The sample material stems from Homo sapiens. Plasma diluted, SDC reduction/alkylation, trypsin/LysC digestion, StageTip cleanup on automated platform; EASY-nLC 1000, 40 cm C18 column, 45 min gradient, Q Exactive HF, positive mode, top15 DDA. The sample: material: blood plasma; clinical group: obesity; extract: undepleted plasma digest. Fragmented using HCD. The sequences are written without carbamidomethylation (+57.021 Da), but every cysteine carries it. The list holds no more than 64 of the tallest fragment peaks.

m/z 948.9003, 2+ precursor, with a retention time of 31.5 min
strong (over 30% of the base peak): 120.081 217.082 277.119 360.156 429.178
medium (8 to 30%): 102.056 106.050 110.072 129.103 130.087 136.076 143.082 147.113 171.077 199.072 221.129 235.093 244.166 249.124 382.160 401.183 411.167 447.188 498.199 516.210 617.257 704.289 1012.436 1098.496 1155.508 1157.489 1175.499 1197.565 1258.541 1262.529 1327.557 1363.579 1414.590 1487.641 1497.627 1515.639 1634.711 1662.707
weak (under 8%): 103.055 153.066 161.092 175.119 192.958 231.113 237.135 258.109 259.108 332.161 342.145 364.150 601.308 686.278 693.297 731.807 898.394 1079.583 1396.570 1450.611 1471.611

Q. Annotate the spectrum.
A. 102.056: immonium E, 106.050: y1, 120.081: immonium F, 136.076: immonium Y, 217.082: y2-H2O, 221.129: internal FT-CO, 231.113: a2, 235.093: y2, 249.124: internal FT, 259.108: b2, 277.119: internal FE, 332.161: a3, 342.145: b3-H2O, 360.156: b3, 364.150: y3-H2O, 382.160: y3, 429.178: b4-H2O, 447.188: b4, 516.210: b5-H2O, 617.257: b6-H2O, 704.289: b7-H2O, 898.394: y8, 1012.436: y9, 1155.508: b10, 1157.489: y10-H2O, 1175.499: y10, 1262.529: y11, 1327.557: b12, 1363.579: y12, 1396.570: b13-H2O, 1414.590: b13, 1450.611: y13, 1487.641: a14, 1497.627: b14-H2O, 1515.639: b14, 1634.711: a15, 1662.707: b15

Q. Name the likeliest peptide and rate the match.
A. (pyro)-QFTSSTSYNRGDSTFES (confidence 99%)